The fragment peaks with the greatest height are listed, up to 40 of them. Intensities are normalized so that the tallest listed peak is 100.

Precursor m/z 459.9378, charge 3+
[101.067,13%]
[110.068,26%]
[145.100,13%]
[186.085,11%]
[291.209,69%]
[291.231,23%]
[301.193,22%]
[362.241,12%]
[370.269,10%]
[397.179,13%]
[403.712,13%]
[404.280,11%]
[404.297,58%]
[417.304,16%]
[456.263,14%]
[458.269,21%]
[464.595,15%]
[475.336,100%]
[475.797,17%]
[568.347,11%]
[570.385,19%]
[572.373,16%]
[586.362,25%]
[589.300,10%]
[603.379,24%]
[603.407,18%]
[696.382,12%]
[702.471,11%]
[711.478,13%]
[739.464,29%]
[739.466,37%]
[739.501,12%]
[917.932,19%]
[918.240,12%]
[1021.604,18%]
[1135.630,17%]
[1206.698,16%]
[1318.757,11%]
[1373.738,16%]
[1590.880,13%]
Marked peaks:
291.209 y1 +K(+144.10)
475.336 y3 +LA
458.269 b3 +(+144.10)-ELA
403.712 b6^2+ +PHN
ID: (+144.10)-ELAPHNPLAK(+144.10)
How sure: 0.50
Competing matches: (+144.10)-NTATGQSVAIK(+144.10), probability 0.15
Different peptides fit this precursor.

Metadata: Material from Arabidopsis thaliana was analysed. Experimental condition: material: root; fraction: SCX fraction 48. The digestion used trypsin. Instrument used: TripleTOF 5600.